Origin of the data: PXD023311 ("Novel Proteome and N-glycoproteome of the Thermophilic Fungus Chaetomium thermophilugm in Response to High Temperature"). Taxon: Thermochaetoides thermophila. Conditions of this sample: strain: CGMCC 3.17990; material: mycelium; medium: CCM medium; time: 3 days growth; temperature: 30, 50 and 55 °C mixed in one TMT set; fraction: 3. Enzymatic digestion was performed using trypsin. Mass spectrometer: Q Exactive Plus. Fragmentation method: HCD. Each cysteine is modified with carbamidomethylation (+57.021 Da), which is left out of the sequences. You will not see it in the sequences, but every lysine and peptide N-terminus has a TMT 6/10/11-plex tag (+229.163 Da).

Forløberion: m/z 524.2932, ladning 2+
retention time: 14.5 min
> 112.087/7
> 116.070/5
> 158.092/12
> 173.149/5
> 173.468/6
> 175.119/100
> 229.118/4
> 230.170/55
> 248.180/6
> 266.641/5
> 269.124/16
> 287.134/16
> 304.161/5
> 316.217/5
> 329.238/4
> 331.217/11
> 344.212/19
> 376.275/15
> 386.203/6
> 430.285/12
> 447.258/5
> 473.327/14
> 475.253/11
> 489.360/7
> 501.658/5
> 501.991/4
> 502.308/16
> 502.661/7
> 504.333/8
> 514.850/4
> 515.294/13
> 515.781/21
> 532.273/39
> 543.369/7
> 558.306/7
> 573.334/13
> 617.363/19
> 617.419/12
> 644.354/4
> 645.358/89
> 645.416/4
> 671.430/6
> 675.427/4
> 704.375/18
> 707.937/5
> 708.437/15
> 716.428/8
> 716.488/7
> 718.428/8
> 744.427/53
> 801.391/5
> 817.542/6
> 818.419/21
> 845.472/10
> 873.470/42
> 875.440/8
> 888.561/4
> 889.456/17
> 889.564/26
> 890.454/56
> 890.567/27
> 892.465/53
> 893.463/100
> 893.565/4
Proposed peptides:
1. NMGLVER [high]
PTMs: only the fixed ones | Chemical formula: C41[13C]4H79N12[15N]O13S | Monoisotopic mass: 1046.5746 Da | Precursor error: -2.6 ppm | Backbone bonds with an ion: 6 of 6 | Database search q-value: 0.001 | Organism: Chaetomium thermophilum | Measured neutral mass: 1046.572 Da | Order taken from the database: none
Peak identities:
112.087: imm R-NH3
158.092: y1-NH3+
175.119: y1+
229.118: internal VE
230.170: tag ion
287.134: y2-NH3+
304.161: y2+
316.217: a1+
344.212: b1+
386.203: y3-NH3+
447.258: a2+
475.253: b2+
515.294: precursor-H2O++
515.781: precursor-NH3++
532.273: b3+
573.334: y5+
617.363: a4+
645.358: b4+
704.375: y6+
716.428: a5+
744.427: b5+
845.472: a6+
873.470: b6+